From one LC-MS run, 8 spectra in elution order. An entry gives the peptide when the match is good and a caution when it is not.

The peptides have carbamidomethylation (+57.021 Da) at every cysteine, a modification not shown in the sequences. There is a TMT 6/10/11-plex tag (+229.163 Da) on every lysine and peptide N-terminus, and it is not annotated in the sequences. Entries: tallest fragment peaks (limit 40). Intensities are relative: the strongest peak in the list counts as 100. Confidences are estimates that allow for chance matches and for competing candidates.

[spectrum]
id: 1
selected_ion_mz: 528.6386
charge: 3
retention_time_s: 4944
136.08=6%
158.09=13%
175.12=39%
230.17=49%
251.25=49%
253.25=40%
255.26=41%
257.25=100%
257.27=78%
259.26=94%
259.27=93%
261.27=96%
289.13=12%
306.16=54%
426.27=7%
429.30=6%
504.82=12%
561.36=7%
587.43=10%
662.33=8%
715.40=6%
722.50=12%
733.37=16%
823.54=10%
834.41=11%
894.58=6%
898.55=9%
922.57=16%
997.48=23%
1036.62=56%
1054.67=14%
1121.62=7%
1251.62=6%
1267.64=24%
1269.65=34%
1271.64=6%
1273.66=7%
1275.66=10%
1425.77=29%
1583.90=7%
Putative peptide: KYTANLEMR, very high, 99%
Modified residues: only the fixed ones; Intensity explained: 32%; Species: Mytilus galloprovincialis
Annotation: [(136.08, "imm Y"), (158.09, "y1-NH3"), (175.12, "y1"), (230.17, "tag ion"), (289.13, "y2-NH3"), (306.16, "y2"), (426.27, "b3 2+"), (587.43, "b1"), (662.33, "y5"), (722.50, "a2"), (733.37, "y6"), (823.54, "a3"), (834.41, "y7"), (894.58, "a4"), (922.57, "b4"), (997.48, "y8"), (1036.62, "b5"), (1583.90, "parent")]

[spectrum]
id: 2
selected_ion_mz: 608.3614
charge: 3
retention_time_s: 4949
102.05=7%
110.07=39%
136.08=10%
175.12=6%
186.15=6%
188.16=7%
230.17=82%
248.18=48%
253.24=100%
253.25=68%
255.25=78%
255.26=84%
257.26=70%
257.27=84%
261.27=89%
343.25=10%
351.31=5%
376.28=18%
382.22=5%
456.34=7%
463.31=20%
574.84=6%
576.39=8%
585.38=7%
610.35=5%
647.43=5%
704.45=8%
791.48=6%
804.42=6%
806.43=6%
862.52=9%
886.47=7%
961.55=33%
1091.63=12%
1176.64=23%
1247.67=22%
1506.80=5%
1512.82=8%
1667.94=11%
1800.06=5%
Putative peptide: KQMDASGALSK, high, 90%
Modified residues: only the fixed ones; Intensity explained: 23%; Species: Mytilus galloprovincialis
Annotation: [(230.17, "tag ion"), (376.28, "y1"), (463.31, "y2"), (576.39, "y3"), (647.43, "y4"), (704.45, "y5"), (791.48, "y6"), (862.52, "y7"), (961.55, "b4"), (1176.64, "b7"), (1247.67, "b8")]

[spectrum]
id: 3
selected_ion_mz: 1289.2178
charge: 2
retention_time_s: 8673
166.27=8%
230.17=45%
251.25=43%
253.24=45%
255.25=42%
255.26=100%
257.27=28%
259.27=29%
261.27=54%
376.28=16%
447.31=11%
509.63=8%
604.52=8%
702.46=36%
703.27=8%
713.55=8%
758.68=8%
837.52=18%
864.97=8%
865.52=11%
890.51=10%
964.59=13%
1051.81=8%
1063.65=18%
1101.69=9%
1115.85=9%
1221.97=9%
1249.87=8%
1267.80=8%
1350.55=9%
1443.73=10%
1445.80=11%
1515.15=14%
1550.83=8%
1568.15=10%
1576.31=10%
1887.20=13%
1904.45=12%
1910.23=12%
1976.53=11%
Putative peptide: KDYVVAGFFSDGGSELAK, high, 90%
Modified residues: only the fixed ones; Intensity explained: 23%; Species: Mytilus galloprovincialis
Annotation: [(230.17, "tag ion"), (376.28, "y1"), (447.31, "y2"), (702.46, "b2"), (837.52, "a3"), (865.52, "b3"), (890.51, "y7"), (964.59, "b4"), (1443.73, "y12")]

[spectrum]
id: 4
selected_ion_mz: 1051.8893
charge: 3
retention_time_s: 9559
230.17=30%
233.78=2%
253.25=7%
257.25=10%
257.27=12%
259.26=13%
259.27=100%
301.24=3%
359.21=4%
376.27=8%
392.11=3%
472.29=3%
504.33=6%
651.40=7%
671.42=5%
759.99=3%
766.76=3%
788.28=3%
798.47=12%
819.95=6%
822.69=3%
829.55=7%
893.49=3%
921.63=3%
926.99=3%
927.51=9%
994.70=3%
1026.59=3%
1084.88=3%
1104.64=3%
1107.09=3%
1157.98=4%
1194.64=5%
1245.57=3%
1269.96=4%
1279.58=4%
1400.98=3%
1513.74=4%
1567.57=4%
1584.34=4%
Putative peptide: ELKPFYDAQSVDEM(+15.99)VEFFQK, high, 90%
Modified residues: oxidation on M14; Intensity explained: 28%; Species: Mytilus galloprovincialis
Annotation: [(230.17, "tag ion"), (359.21, "b1"), (376.27, "y1"), (472.29, "b2"), (504.33, "y2"), (651.40, "y3"), (798.47, "y4"), (829.55, "b3"), (927.51, "y5"), (1026.59, "y6")]

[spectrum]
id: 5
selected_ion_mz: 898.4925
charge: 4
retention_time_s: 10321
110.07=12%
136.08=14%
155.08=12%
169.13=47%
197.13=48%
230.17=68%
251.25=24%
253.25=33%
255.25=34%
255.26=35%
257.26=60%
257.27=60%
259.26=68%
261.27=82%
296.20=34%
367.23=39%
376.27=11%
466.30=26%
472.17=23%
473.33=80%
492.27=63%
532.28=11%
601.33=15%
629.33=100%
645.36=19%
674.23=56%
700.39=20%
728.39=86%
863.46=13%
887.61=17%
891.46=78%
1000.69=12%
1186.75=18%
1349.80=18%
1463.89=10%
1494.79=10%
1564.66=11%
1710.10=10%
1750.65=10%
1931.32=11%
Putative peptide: FDHVYPGSDDSDVPVVAVLYGELGKPK, high, 90%
Modified residues: only the fixed ones; Intensity explained: 52%; Species: Mytilus galloprovincialis
Annotation: [(110.07, "imm H"), (136.08, "imm Y"), (230.17, "tag ion"), (296.20, "VPV internal"), (367.23, "PVVA internal"), (376.27, "y1"), (466.30, "PVVAV internal"), (472.17, "PGSDD internal"), (473.33, "y2"), (492.27, "b2"), (601.33, "a3"), (629.33, "b3"), (700.39, "a4"), (728.39, "b4"), (863.46, "a5"), (887.61, "y4"), (891.46, "b5"), (1000.69, "y5"), (1186.75, "y7")]

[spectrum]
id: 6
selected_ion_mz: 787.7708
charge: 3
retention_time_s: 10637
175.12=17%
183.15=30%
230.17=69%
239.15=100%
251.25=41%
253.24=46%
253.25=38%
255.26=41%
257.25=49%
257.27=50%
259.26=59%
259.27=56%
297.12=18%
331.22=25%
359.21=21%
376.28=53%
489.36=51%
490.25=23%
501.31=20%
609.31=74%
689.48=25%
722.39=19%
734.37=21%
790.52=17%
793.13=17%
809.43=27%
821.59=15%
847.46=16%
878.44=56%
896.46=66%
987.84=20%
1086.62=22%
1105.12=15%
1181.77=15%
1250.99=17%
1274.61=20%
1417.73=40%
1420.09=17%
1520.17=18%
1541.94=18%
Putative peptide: SYEISSFVETQATSLLK, very high, 99%
Modified residues: only the fixed ones; Intensity explained: 34%; Species: Mytilus galloprovincialis
Annotation: [(230.17, "tag ion"), (376.28, "y1"), (489.36, "y2"), (609.31, "b3"), (689.48, "y4"), (722.39, "b4"), (790.52, "y5"), (809.43, "b5"), (878.44, "b6-H2O"), (896.46, "b6")]

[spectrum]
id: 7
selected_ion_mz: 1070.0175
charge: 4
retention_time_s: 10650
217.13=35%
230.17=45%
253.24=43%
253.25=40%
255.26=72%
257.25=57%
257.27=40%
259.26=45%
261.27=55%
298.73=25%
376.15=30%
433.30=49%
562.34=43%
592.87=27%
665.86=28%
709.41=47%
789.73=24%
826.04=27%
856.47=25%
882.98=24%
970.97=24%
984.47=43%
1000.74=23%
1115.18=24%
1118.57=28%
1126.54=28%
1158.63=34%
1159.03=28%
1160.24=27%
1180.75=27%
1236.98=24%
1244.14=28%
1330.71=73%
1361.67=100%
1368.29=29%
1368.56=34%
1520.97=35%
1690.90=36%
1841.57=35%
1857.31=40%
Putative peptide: MNKPNDATPYSCEVTNEYTELPFTCFFEGK, low, 60%
Annotation: [(230.17, "tag ion"), (433.30, "y2"), (562.34, "y3"), (665.86, "b8 2+"), (709.41, "y4"), (856.47, "y5"), (1158.63, "b6"), (1330.71, "b8"), (1361.67, "y9")]

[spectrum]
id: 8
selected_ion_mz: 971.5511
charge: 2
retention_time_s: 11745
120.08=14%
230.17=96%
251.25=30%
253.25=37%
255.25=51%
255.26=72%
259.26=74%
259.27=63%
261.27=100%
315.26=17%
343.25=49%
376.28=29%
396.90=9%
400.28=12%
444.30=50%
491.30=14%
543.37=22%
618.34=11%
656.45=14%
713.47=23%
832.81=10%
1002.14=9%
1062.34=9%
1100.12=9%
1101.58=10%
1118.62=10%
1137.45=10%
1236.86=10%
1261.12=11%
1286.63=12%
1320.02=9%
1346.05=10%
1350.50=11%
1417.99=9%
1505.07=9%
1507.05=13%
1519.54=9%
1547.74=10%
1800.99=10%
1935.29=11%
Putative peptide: LTVIGFFESVEDK, very high, 99%
Modified residues: only the fixed ones; Intensity explained: 35%; Species: Mytilus galloprovincialis
Annotation: [(120.08, "imm F"), (230.17, "tag ion"), (315.26, "a1"), (343.25, "b1"), (376.28, "y1"), (444.30, "b2"), (491.30, "y2"), (543.37, "b3"), (656.45, "b4"), (713.47, "b5"), (1286.63, "y9")]

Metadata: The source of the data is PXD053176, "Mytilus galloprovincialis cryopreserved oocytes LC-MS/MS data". Sample origin: Mytilus galloprovincialis. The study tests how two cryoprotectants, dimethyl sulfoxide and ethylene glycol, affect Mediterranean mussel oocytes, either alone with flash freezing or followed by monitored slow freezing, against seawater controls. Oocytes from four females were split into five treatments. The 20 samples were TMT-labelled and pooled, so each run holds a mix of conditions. Sample details: material: oocytes; multiplexed conditions: seawater control, DMSO 1.5 M, ethylene glycol 1.5 M, each cryoprotectant with flash freezing or monitored slow freezing; fraction: 6. The protein sample was treated with trypsin for digestion. Run on LTQ Orbitrap Elite.